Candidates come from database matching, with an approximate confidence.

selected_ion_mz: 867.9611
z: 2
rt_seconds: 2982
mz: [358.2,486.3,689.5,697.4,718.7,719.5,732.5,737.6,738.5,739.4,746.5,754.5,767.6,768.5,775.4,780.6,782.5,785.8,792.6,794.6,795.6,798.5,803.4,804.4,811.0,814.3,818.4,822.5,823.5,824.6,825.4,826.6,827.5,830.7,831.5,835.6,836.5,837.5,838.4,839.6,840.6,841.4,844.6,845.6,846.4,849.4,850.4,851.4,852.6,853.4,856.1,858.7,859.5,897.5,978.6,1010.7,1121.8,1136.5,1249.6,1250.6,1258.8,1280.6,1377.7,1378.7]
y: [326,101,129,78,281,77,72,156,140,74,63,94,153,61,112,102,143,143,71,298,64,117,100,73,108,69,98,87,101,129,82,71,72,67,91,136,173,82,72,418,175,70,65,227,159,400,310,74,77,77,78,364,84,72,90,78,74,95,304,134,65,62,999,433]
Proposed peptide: LSWASLVHGGGALQPIE (prob. 99%)
PTMs: none; Chemical formula: C79H123N21O23; Precursor error: -1.4 ppm; Intensity explained: 36%; Measured neutral mass: 1733.908 Da; Cleavage: one end was not made by the enzyme
Explained peaks: 1377.7: b14+, 1378.7: b14+ M+1, 858.7: p-H2O++, 358.2: y3+, 1249.6: b13+, 794.6: b16++, 1250.6: b13+ M+1, 689.5: b14++, 486.3: y4+, 823.5: y9-H2O+, 1136.5: b12+, 978.6: y10+

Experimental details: The sample: run type: standard; material: synthetic tryptic peptide pool. MS/MS on Orbitrap Fusion ETD, fragmentation by CID. Fragment masses are of low resolution, good to about 0.5 m/z. Material: synthetic peptides.